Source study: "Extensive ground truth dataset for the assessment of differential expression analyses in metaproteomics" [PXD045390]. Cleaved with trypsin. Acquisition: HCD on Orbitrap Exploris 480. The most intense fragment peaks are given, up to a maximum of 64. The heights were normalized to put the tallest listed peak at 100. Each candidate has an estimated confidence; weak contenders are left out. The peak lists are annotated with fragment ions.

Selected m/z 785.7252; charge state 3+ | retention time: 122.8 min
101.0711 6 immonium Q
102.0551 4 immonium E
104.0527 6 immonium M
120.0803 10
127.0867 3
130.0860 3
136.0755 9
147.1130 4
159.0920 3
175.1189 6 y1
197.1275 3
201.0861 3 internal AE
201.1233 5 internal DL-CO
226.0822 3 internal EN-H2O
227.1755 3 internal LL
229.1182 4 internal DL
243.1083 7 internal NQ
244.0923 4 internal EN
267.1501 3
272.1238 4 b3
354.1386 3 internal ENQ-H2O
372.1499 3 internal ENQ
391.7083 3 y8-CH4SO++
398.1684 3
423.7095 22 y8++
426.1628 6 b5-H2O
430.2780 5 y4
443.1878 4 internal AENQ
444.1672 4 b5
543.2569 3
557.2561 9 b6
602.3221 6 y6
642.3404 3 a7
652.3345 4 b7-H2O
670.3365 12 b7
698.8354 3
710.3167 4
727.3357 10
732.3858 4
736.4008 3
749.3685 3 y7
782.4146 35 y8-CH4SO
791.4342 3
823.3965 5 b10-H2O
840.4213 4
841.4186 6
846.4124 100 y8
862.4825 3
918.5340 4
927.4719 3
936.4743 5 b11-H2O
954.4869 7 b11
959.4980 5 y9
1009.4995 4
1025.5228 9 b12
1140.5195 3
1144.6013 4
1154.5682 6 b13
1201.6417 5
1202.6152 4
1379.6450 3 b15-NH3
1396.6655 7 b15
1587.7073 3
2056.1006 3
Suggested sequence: N(deam)GVGDLLGGGLAENQIPM(ox)GDALAR
Probability: 99%
Molecular formula: C98H163N29O36S
Error: +0.1 ppm
Backbone bonds with an ion: 13 of 23